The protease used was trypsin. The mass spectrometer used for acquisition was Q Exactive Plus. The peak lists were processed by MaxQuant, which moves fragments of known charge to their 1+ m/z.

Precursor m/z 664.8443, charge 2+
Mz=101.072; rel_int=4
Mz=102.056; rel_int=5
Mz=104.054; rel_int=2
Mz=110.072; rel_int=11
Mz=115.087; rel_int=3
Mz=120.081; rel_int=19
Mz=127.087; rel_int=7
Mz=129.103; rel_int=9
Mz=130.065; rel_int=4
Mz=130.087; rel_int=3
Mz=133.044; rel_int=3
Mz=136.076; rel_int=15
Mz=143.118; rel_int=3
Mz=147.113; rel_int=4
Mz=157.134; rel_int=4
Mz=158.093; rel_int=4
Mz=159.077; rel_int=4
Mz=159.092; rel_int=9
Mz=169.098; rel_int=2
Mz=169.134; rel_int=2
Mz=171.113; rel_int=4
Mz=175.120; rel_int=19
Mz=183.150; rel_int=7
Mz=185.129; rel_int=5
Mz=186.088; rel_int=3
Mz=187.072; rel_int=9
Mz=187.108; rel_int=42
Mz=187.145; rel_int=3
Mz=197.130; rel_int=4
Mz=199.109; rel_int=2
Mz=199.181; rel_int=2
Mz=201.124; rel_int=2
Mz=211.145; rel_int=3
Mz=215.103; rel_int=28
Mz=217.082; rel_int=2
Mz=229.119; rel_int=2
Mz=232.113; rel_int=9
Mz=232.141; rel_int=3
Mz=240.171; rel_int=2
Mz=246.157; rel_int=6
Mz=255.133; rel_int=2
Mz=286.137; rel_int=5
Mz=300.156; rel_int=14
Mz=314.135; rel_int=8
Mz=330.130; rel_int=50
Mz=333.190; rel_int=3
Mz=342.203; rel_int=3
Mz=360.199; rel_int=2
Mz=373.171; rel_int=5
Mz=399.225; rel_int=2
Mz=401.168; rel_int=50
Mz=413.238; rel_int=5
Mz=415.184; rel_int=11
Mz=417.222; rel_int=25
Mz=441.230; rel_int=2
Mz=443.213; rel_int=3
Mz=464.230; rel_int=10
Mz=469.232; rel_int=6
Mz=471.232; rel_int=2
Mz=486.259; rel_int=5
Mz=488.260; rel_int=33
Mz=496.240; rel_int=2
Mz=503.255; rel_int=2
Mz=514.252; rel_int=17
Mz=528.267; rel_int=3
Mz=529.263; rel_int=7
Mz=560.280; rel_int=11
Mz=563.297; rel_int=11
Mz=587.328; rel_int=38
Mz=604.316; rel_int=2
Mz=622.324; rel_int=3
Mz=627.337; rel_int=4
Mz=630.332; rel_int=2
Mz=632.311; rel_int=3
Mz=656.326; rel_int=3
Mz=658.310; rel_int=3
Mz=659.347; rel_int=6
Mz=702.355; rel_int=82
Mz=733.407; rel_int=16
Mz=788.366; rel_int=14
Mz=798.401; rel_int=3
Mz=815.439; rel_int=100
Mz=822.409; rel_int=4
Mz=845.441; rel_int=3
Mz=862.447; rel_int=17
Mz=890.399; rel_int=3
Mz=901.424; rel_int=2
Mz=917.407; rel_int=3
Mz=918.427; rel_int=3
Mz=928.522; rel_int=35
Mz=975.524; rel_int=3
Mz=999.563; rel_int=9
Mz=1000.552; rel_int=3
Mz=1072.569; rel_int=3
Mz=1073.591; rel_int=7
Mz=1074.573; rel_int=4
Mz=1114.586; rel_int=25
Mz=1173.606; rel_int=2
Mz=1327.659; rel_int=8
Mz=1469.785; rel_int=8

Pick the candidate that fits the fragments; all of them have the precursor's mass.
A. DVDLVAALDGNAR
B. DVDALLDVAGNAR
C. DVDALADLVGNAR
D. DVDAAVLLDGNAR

B; DVDALLDVAGNAR. Counting the matched b and y ions gives 9 for A, 16 for B, 12 for C and 10 for D.

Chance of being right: 99%
Peaks accounted for: 815.439 -> y8; 702.355 -> y7; 330.130 -> b3; 401.168 -> b4; 187.108 -> a2; 587.328 -> y6; 928.522 -> y9; 488.260 -> y5; 215.103 -> b2; 1114.586 -> y11; 417.222 -> y4; 175.120 -> y1; 514.252 -> b5; 300.156 -> int DAL; 187.072 -> int DA; 999.563 -> y10; 246.157 -> y2; 185.129 -> int AL; 373.171 -> a4; 486.259 -> a5; 413.238 -> int DALL; 157.134 -> int AL-CO; 159.077 -> int DA-CO; 627.337 -> b6; 158.093 -> y1-NH3; 171.113 -> int VA; 143.118 -> int VA-CO; 656.326 -> precursor-NH3++; 342.203 -> int LLD; 186.088 -> int NA; 229.119 -> int LD; 201.124 -> int LD-CO; 360.199 -> y3; 399.225 -> int VDAL; 496.240 -> b5-H2O; 471.232 -> y5-NH3